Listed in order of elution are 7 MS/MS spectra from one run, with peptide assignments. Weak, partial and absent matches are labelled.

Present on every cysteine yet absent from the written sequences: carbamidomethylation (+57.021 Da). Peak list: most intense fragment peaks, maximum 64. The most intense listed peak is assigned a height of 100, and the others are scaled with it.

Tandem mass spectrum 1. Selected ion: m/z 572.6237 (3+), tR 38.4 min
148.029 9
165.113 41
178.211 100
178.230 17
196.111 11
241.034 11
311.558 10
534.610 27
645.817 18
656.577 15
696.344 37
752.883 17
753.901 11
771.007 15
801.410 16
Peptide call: NPLTK(+114.04)EDKEAETAR (confidence 70%); or NPLTKEDK(+114.04)EAETAR (confidence 20%)
Same sequence; the site is what is uncertain.
Organism: Homo sapiens
Interpreted peaks for the first candidate: 534.610: y13+++ | 645.817: y10++ | 696.344: y11++ | 752.883: y12++ | 801.410: y13++

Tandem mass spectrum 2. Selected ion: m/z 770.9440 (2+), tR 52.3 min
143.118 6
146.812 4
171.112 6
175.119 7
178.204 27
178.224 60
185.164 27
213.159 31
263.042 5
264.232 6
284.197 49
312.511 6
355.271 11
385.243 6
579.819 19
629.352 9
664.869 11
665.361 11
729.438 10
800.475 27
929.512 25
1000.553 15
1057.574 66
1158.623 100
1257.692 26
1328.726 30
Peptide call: IVAVTGAEAQK(+114.04)ALR (confidence 99%)
Mods: a diglycine remnant of ubiquitin on K11
Calculated monoisotopic mass: 1539.8733 Da
Organism: Homo sapiens
Interpreted peaks: 143.118: VA-CO internal | 171.112: VA internal | 175.119: y1+ | 185.164: a2+ | 213.159: b2+ | 284.197: b3+ | 579.819: y10++ | 629.352: y11++ | 664.869: y12++ | 729.438: y5+ | 800.475: y6+ | 929.512: y7+ | 1000.553: y8+ | 1057.574: y9+ | 1158.623: y10+ | 1257.692: y11+ | 1328.726: y12+

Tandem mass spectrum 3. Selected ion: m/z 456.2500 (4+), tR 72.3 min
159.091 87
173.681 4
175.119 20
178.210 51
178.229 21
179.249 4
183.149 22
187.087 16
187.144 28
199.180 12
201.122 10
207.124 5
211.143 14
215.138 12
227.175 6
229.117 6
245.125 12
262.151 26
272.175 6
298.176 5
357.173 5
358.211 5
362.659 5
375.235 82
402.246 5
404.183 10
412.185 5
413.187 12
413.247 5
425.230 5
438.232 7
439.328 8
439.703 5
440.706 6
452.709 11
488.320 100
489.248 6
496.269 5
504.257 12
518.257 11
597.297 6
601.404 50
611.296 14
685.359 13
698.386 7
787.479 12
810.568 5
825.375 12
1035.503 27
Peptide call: K(+114.04)CPHSTPLWLLLSR (confidence 99%)
Mods: a diglycine remnant of ubiquitin on K1
Calculated monoisotopic mass: 1820.9720 Da
Organism: Homo sapiens
Interpreted peaks: 159.091: Imm-W | 175.119: y1+ | 183.149: PL-CO internal | 199.180: LL-CO internal | 201.122: LS internal | 211.143: PL internal | 227.175: LL internal | 245.125: y2-NH3+ | 262.151: y2+ | 358.211: y3-NH3+ | 375.235: y3+ | 404.183: b6-H2O++ | 413.187: b6++ | 452.709: b7-H2O++ | 488.320: y4+ | 518.257: b8++ | 601.404: y5+ | 611.296: b9++ | 787.479: y6+ | 825.375: b6+ | 1035.503: b8+

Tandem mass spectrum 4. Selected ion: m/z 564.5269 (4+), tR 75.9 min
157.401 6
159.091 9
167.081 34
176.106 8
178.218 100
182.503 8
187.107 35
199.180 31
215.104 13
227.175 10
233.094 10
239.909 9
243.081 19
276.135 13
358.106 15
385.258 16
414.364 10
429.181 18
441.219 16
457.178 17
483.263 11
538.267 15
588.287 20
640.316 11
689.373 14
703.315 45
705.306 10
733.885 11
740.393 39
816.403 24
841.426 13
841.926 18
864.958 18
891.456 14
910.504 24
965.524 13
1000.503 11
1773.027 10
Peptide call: EMDVVSQHK(+114.04)SALLDFYMK (confidence 90%)
Mods: a diglycine remnant of ubiquitin on K9
Calculated monoisotopic mass: 2254.0762 Da
Organism: Homo sapiens
Interpreted peaks: 233.094: a2+ | 243.081: b2-H2O+ | 358.106: b3-H2O+ | 441.219: y3+ | 457.178: b4-H2O+ | 588.287: y4+ | 703.315: y5+ | 733.885: y11++ | 816.403: y6+ | 841.426: y13++ | 841.926: y13++ 13C

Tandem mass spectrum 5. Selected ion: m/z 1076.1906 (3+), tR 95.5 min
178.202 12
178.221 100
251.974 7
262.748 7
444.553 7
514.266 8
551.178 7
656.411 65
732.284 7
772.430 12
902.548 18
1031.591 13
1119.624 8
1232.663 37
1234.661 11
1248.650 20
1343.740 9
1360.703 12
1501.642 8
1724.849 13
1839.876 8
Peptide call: DSIGDEDPFTAK(+114.04)LSFEQGGSEFVPVVVSR (confidence 60%)
Interpreted peaks: 656.411: y6+ | 902.548: y8+ | 1031.591: y9+ | 1232.663: y12+

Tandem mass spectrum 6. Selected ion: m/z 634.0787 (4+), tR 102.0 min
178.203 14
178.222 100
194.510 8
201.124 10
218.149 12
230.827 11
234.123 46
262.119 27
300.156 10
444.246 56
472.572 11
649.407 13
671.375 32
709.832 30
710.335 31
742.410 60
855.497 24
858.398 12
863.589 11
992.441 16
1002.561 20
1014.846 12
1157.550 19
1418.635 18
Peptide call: NFSGK(+114.04)DDIQALDIFLANLPEAK (confidence 90%)
Mods: a diglycine remnant of ubiquitin on K5
Calculated monoisotopic mass: 2532.2860 Da
Organism: Homo sapiens
Interpreted peaks: 201.124: y2-NH3+ | 218.149: y2+ | 234.123: a2+ | 262.119: b2+ | 300.156: ALD internal | 444.246: y4+ | 671.375: y6+ | 709.832: b12++ | 710.335: b12++ 13C | 742.410: y7+ | 855.497: y8+ | 1002.561: y9+

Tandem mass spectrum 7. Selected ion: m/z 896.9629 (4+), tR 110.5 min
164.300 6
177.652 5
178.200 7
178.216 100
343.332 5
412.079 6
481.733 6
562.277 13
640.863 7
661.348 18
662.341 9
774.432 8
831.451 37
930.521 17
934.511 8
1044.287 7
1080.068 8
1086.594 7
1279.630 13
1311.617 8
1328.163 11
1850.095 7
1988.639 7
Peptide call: GILADEDSSRPVWLK(+114.04)AINCATSGVVGLVNCLR (confidence 60%)
Interpreted peaks: 562.277: y4+ | 661.348: y5+ | 774.432: y6+ | 831.451: y7+ | 930.521: y8+ | 1080.068: y19++ | 1086.594: y10+ | 1328.163: b24++

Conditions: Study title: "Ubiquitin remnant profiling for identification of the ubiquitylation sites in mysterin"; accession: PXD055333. The sample under study is from Homo sapiens. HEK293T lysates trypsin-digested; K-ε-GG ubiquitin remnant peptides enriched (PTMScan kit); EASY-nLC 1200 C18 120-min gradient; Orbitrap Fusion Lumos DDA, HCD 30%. Sample details: strain: HEK293T; material: cells; genotype: mysterin RING finger mutant (H4014N) overexpression; extract: K-ε-GG ubiquitin remnant peptide enrichment. Proteins were cut into peptides with trypsin. The mass spectrometer used was Orbitrap Fusion Lumos, with HCD as the fragmentation method.